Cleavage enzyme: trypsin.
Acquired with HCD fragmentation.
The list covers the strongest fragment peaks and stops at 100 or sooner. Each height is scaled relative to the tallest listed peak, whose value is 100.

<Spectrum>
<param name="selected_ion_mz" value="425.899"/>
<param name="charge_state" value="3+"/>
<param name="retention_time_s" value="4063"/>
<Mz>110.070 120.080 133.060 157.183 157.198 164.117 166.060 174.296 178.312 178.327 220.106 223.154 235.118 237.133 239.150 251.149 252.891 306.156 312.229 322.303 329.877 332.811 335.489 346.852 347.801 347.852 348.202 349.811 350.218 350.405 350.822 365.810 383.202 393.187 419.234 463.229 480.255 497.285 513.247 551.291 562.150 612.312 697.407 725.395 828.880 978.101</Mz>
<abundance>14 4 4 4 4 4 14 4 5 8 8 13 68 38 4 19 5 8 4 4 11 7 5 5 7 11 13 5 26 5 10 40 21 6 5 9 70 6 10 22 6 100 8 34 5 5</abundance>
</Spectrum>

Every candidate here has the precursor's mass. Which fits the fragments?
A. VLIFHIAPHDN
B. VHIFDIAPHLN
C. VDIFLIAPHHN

Which one? B, VHIFDIAPHLN. Matched b and y fragment ions: 1 for A, 9 for B and 1 for C.

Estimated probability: 99%
Peaks accounted for:
y1 133.060
y3 383.202
y4 480.255
y5 551.291
b2 237.133
b3 350.218
b4 497.285
b5 612.312
b6 725.395
y4-NH3 463.229
int HI-CO 223.154
int PH 235.118
int HI 251.149
int APH 306.156
int PHL 348.202
int HIFD 513.247
Imm-H 110.070
Imm-F 120.080